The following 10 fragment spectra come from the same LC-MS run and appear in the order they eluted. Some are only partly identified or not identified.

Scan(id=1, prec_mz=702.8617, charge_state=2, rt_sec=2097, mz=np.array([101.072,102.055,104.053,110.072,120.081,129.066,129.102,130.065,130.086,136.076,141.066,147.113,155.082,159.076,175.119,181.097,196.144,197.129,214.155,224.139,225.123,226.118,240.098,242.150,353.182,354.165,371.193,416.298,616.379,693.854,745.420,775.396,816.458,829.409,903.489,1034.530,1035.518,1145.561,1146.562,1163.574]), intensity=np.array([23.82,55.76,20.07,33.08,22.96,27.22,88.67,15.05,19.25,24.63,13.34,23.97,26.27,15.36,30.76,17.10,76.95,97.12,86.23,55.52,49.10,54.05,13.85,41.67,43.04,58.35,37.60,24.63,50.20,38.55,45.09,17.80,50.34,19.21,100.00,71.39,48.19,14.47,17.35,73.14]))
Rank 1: QLEMSAEAERLK (99%)
Fragment annotation: 101.07 (a1), 102.06 (Imm-E), 104.05 (Imm-M), 129.10 (y1-H2O), 130.09 (y1-NH3), 141.07 (int SA-H2O), 147.11 (y1), 159.08 (int SA), 214.16 (a2), 224.14 (b2-H2O), 225.12 (b2-NH3), 242.15 (b2), 353.18 (b3-H2O), 354.17 (b3-NH3), 371.19 (b3), 416.30 (y3), 616.38 (y5), 693.85 (precursor-H2O^2+), 745.42 (y6), 816.46 (y7), 903.49 (y8), 1034.53 (y9), 1145.56 (y10-H2O), 1146.56 (y10-H2O iso1), 1163.57 (y10)

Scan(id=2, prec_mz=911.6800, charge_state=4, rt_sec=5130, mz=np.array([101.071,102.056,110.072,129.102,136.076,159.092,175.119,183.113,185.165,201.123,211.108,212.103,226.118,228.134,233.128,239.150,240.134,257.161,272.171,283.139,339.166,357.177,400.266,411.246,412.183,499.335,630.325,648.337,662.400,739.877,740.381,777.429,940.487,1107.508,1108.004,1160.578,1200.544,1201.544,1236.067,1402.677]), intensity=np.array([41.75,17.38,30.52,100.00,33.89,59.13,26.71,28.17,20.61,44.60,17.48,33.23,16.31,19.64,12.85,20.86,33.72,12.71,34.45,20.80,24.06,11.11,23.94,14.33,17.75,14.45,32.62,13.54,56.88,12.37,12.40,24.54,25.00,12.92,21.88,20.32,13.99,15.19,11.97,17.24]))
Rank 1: EVQKYPN(deam)AELAWC(cam)QEEHKNQGYYDYVKPR (75%); else EVQKYPNAELAWC(cam)QEEHKNQGYYDYVKPR as its M+1 isotope (20%)
Fragment annotation for the leading candidate: 101.07 (Imm-Q), 102.06 (a1), 110.07 (Imm-H), 136.08 (Imm-Y), 159.09 (Imm-W), 175.12 (y1), 201.12 (a2), 211.11 (b2-H2O), 228.13 (int VQ), 257.16 (int QK), 272.17 (y2), 339.17 (b3-H2O), 357.18 (b3), 400.27 (y3), 499.34 (y4), 630.33 (b5-H2O), 648.34 (b5), 662.40 (y5), 777.43 (y6), 940.49 (y7), 1107.51 (y17^2+), 1108.00 (y17^2+ iso1), 1160.58 (y9), 1200.54 (y18^2+), 1236.07 (y19^2+), 1402.68 (y11)

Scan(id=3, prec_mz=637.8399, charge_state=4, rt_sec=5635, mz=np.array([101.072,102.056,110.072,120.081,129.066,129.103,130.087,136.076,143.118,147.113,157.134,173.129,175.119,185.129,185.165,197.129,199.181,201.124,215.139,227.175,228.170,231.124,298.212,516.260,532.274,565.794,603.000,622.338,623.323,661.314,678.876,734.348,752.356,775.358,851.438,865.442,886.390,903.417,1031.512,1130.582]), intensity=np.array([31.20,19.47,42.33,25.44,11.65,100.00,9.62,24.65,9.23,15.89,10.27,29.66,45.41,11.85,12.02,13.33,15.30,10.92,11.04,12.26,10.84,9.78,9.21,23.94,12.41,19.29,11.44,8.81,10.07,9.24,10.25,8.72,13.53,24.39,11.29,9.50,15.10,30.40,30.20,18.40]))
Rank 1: DKHIEELQQALIVKQNEELDR (99%)
Fragment annotation: 101.07 (Imm-Q), 102.06 (Imm-E), 110.07 (Imm-H), 157.13 (int AL-CO), 175.12 (y1), 185.13 (int AL), 199.18 (int LI-CO), 227.18 (int LI), 228.17 (int VK), 298.21 (int ALI), 516.26 (y8^2+), 532.27 (y4), 565.79 (y9^2+), 622.34 (y10^2+), 661.31 (y5), 678.88 (y11^2+), 734.35 (b6-H2O), 752.36 (b6), 775.36 (y6), 865.44 (b7), 886.39 (y7-NH3), 903.42 (y7), 1031.51 (y8), 1130.58 (y9)

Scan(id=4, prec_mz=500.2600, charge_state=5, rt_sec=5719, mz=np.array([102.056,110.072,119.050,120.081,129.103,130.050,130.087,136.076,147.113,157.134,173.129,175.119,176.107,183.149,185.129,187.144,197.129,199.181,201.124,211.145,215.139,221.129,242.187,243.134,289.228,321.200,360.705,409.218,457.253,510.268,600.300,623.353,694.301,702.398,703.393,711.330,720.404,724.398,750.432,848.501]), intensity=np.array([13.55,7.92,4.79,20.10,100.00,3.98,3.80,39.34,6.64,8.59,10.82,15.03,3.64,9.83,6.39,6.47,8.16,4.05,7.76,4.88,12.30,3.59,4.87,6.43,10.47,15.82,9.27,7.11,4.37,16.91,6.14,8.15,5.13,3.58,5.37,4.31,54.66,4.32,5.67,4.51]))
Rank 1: YKDGTELELKEN(deam)DIKPLTSFR (45%); else YKDGTELELKENDIKPLTSFR as its M+1 isotope (40%)
Fragment annotation for the leading candidate: 102.06 (Imm-E), 120.08 (Imm-F), 136.08 (Imm-Y), 175.12 (y1), 183.15 (int PL-CO), 187.14 (int LT-CO), 197.13 (int LT-H2O), 211.15 (int PL), 215.14 (int LT), 242.19 (int LK), 243.13 (int EL), 321.20 (y8^3+), 360.71 (y6^2+), 409.22 (y3), 510.27 (y4), 623.35 (y5), 694.30 (b6), 702.40 (y6-H2O), 720.40 (y6), 848.50 (y7)

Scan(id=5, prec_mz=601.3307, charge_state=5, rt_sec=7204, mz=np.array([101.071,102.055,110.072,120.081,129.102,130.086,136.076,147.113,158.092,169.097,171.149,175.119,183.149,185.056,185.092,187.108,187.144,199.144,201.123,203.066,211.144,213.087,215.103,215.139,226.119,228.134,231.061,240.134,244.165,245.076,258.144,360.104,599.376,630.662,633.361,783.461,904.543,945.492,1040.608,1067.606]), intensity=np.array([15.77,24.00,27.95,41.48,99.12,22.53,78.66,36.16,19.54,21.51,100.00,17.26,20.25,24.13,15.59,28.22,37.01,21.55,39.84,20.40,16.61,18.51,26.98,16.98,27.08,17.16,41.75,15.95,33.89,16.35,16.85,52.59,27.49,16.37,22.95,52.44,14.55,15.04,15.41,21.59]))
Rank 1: VVDDEIYYFRKPIVPQKEPSPLLEK (90%)
Fragment annotation: 101.07 (Imm-Q), 102.06 (Imm-E), 120.08 (Imm-F), 129.10 (y1-H2O), 130.09 (y1-NH3), 136.08 (Imm-Y), 147.11 (y1), 171.15 (a2), 199.14 (b2), 258.14 (y2-H2O), 360.10 (int DDE), 599.38 (y5), 633.36 (y11^2+), 783.46 (y7), 1040.61 (y9)

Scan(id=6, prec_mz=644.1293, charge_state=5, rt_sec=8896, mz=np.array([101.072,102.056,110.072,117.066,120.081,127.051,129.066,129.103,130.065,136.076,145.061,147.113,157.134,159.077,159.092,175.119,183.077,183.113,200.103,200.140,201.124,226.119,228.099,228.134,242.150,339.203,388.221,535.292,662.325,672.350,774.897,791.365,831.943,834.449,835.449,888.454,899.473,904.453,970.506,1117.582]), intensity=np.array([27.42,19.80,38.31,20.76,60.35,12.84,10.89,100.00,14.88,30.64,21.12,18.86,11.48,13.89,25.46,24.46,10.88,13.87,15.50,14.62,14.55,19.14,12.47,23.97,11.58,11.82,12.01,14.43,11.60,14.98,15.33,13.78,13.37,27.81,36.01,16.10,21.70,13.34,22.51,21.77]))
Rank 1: GSGGEWKGPQVSSALNLDTSKFAGGLHFSGPK (90%)
Fragment annotation: 101.07 (Imm-Q), 102.06 (Imm-E), 110.07 (Imm-H), 117.07 (a2), 120.08 (Imm-F), 127.05 (b2-H2O), 129.10 (y1-H2O), 145.06 (b2), 147.11 (y1), 159.09 (Imm-W), 228.13 (int GGL), 388.22 (y4), 535.29 (y5), 672.35 (y6), 774.90 (y15^2+), 888.45 (y17^2+), 899.47 (y9), 970.51 (y10), 1117.58 (y11)

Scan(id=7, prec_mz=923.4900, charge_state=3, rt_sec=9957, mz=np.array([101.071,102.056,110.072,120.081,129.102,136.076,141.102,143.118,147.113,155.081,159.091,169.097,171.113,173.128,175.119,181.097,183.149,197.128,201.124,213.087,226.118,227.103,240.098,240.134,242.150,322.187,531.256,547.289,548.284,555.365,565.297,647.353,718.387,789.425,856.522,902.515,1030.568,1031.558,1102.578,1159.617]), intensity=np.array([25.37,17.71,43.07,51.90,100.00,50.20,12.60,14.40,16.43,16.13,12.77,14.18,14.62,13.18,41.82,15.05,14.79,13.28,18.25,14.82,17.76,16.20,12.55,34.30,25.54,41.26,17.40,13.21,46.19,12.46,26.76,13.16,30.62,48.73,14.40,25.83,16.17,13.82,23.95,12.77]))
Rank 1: (pyro)-QPEKVAATRQEIFQEQLAAVPEFR (90%)
Fragment annotation: 101.07 (Imm-Q), 102.06 (Imm-E), 120.08 (Imm-F), 143.12 (int VA-CO), 171.11 (int VA), 175.12 (y1), 181.10 (a2), 197.13 (int VP), 226.12 (y3^2+), 227.10 (int PE), 242.15 (int QL), 322.19 (y2), 531.26 (y4-NH3), 547.29 (b5-H2O), 548.28 (y4), 565.30 (b5), 647.35 (y5), 718.39 (y6), 789.43 (y7), 902.52 (y8), 1030.57 (y9), 1102.58 (y19^2+), 1159.62 (y10)

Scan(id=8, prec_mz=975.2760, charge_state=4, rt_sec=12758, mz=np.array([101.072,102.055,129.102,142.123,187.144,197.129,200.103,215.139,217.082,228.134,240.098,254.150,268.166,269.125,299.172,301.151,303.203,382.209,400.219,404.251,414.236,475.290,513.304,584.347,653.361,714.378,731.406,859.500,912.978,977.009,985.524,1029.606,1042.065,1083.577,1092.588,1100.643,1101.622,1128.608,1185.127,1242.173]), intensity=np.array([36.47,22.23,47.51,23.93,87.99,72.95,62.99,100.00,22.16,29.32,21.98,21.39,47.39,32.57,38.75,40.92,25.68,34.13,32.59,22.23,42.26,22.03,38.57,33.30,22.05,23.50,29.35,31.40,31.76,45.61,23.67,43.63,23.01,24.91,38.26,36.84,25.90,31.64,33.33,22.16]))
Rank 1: LTAQVASLTSELTTLNATIQQQDQELAGLKQQAKEK (90%)
Fragment annotation: 101.07 (Imm-Q), 102.06 (Imm-E), 129.10 (y1-H2O), 187.14 (a2), 197.13 (b2-H2O), 200.10 (int AQ), 215.14 (b2), 217.08 (int SE), 228.13 (int QV), 268.17 (b3-H2O), 299.17 (int AQV), 301.15 (int TAQ), 400.22 (int TAQV), 404.25 (y3), 414.24 (b4), 475.29 (y4), 513.30 (b5), 584.35 (b6), 653.36 (b7-H2O), 714.38 (y6-NH3), 731.41 (y6), 859.50 (y7), 912.98 (y16-NH3^2+), 977.01 (y17-NH3^2+), 985.52 (y17^2+), 1029.61 (y9), 1042.07 (y18^2+), 1083.58 (b11-H2O), 1092.59 (y19^2+), 1100.64 (y10), 1185.13 (y21^2+)

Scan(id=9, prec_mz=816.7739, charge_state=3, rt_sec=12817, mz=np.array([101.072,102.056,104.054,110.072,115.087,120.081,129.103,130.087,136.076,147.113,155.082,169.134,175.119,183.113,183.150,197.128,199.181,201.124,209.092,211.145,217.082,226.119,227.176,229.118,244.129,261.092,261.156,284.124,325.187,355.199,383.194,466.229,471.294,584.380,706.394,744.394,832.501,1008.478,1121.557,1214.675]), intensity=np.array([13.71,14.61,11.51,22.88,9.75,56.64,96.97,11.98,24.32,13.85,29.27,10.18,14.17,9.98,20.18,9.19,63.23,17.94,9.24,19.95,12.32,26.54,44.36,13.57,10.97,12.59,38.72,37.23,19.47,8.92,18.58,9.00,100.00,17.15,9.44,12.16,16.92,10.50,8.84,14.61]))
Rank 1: ILMEFNKMNLPGEVTFLPLNK (90%)
Fragment annotation: 102.06 (Imm-E), 104.05 (Imm-M), 120.08 (Imm-F), 129.10 (y1-H2O), 130.09 (y1-NH3), 147.11 (y1), 155.08 (int PG), 183.11 (int VT-H2O), 183.15 (int LP-CO), 199.18 (a2), 201.12 (int VT), 211.15 (int LP), 227.18 (b2), 229.12 (int EV), 244.13 (y2-NH3), 261.09 (int ME), 261.16 (y2), 284.12 (int PGE), 325.19 (int NLP), 383.19 (int PGEV), 471.29 (y4), 584.38 (y5), 832.50 (y7), 1121.56 (b9), 1214.68 (y11)

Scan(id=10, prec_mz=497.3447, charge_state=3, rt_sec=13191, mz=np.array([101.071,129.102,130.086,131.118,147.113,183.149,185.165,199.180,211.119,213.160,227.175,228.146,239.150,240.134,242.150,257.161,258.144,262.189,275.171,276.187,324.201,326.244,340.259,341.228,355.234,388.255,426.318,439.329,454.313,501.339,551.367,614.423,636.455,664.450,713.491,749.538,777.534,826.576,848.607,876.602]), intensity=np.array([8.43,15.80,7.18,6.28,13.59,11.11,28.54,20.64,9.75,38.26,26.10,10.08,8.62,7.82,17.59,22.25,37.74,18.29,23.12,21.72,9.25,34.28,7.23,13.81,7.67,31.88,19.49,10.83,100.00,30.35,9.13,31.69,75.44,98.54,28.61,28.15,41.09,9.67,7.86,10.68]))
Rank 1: ARLIPIIVLLLQK (99%)
Fragment annotation: 101.07 (Imm-Q), 129.10 (y1-H2O), 130.09 (y1-NH3), 147.11 (y1), 185.17 (int IV-CO), 199.18 (int LI-CO), 211.12 (b2-NH3), 213.16 (int IV), 227.18 (int LI), 228.15 (b2), 242.15 (int LQ), 257.16 (y2-H2O), 258.14 (y2-NH3), 275.17 (y2), 276.19 (b5^2+), 324.20 (b3-NH3), 326.24 (int IIV), 340.26 (int LLL), 341.23 (b3), 355.23 (int LLQ), 388.26 (y3), 426.32 (a4), 439.33 (int IIVL), 454.31 (b4), 501.34 (y4), 551.37 (b5), 614.42 (y5), 636.46 (a6), 664.45 (b6), 713.49 (y6), 749.54 (a7), 777.53 (b7), 826.58 (y7), 848.61 (a8), 876.60 (b8)

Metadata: Sample organism: Homo sapiens. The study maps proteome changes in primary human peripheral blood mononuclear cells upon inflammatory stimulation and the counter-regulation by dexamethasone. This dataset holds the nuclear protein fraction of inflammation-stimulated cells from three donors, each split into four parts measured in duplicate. Experimental condition: material: peripheral blood mononuclear cells; treatment: inflammatory stimulation; extract: nuclear proteins; method: Q Exactive LC-MS/MS. The proteins underwent trypsin digestion. Fragmentation technique: HCD.